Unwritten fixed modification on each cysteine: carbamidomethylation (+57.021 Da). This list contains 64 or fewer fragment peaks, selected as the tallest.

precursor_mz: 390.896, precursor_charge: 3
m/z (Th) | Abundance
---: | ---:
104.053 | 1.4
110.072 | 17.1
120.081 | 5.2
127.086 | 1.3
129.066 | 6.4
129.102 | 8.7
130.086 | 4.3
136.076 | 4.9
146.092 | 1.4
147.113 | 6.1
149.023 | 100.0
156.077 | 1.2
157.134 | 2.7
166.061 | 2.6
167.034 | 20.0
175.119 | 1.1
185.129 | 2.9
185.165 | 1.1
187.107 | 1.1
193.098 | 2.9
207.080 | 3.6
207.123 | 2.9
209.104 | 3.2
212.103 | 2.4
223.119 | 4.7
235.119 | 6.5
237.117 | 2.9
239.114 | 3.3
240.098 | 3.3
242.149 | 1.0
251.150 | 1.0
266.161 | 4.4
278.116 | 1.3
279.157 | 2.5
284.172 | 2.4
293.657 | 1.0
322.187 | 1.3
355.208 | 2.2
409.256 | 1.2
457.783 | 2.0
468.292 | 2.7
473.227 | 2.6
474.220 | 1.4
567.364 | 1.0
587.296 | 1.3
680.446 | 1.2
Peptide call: QQPHLVLAHK [near certain, 99%]
Modifications: none | Formula: C53H87N17O13 | Theoretical neutral mass: 1169.6669 Da | Cleavages seen: 8 of 9 | From protein: 26S proteasome non-ATPase regulatory subunit 6 (RPN7, Q8W425) | Position in protein: 11-20 | Organism: Oryza sativa | Precursor neutral mass: 1169.666 Da | Residues whose order the peaks leave open: none
Peaks accounted for: 110.072 imm. H; 129.102 y1-H2O; 130.086 y1-NH3; 147.113 y1; 237.117 b4-H2O²⁺; 239.114 b2-H2O; 240.098 b2-NH3; 266.161 y2-H2O; 284.172 y2; 293.657 b5-H2O²⁺; 322.187 int. LAH; 355.208 y3; 409.256 y7²⁺; 457.783 y8²⁺; 468.292 y4; 473.227 b4-H2O; 567.364 y5; 587.296 b5-NH3; 680.446 y6

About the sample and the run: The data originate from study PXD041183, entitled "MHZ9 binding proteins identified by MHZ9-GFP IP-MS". The origin of the sample is Oryza sativa. Experimental condition: material: etiolated seedlings; treatment: ethylene; dose: 10 μL/L; time: 8 h ethylene, 2-day-old seedlings; extract: GFP-Trap immunoprecipitation. Protein digestion was performed with trypsin. Acquisition was done on Q Exactive.